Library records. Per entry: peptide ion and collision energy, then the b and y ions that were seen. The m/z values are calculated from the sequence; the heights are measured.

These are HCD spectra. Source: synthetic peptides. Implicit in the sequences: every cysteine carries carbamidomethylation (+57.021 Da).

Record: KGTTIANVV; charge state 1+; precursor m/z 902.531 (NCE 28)
* 287.171 <50> "b3"
* 388.219 <72> "b4"
* 501.303 <362> "b5"
* 572.340 <425> "b6"
* 686.383 <336> "b7"
* 785.452 <999> "b8"

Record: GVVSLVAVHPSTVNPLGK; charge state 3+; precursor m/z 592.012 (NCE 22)
* 147.113 <3> "y1"
* 157.097 <196> "b2"
* 159.113 <13> "y3^2"
* 204.134 <8> "y2"
* 256.166 <177> "b3"
* 343.198 <65> "b4"
* 414.271 <10> "y4"
* 431.761 <3> "b9^2"
* 456.282 <61> "b5"
* 456.761 <29> "y9^2"
* 525.291 <68> "y10^2"
* 528.314 <6> "y5"
* 555.350 <28> "b6"
* 574.327 <3> "b12^2"
* 574.825 <84> "y11^2"
* 610.343 <243> "y12^2"
* 626.387 <22> "b7"
* 627.382 <9> "y6"
* 659.878 <687> "y13^2"
* 716.420 <310> "y14^2"
* 725.456 <5> "b8"
* 728.430 <3> "y7"
* 759.936 <999> "y15^2"
* 809.470 <509> "y16^2"
* 815.462 <3> "y8"
* 862.515 <7> "b9"
* 912.515 <61> "y9"
* 1049.574 <17> "y10"

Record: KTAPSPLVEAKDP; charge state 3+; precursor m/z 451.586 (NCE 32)
* 116.071 <529> "y1"
* 230.150 <32> "b2"
* 231.098 <153> "y2"
* 243.140 <45> "b5^2"
* 291.666 <140> "b6^2"
* 301.187 <78> "b3"
* 329.674 <81> "y6^2"
* 359.193 <157> "y3"
* 386.216 <35> "y7^2"
* 398.240 <51> "b4"
* 430.230 <346> "y4"
* 434.742 <50> "y8^2"
* 485.272 <999> "b5"
* 559.272 <334> "y5"
* 582.325 <71> "b6"
* 619.343 <38> "b12^2"
* 658.341 <290> "y6"
* 695.409 <554> "b7"
* 794.477 <51> "b8"

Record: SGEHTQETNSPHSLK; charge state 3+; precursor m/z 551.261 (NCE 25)
* 145.061 <53> "b2"
* 147.113 <172> "y1"
* 242.648 <19> "y4^2"
* 260.197 <86> "y2"
* 274.103 <77> "b3"
* 291.174 <267> "y5^2"
* 320.638 <29> "b6^2"
* 334.690 <195> "y6^2"
* 347.229 <234> "y3"
* 385.159 <226> "b7^2"
* 391.711 <161> "y7^2"
* 411.162 <123> "b4"
* 435.683 <302> "b8^2"
* 442.235 <271> "y8^2"
* 484.288 <99> "y4"
* 492.704 <170> "b9^2"
* 506.757 <80> "y9^2"
* 512.210 <88> "b5"
* 536.221 <478> "b10^2"
* 570.786 <20> "y10^2"
* 581.341 <999> "y5"
* 621.310 <173> "y11^2"
* 640.269 <176> "b6"
* 653.276 <265> "b12^2"
* 668.373 <502> "y6"
* 689.839 <282> "y12^2"
* 696.792 <111> "b13^2"
* 753.334 <202> "b14^2"
* 769.311 <412> "b7"
* 782.416 <611> "y7"
* 782.871 <51> "y14^2"
* 870.359 <186> "b8"
* 883.463 <203> "y8"
* 984.402 <123> "b9"
* 1012.506 <20> "y9"
* 1071.434 <111> "b10"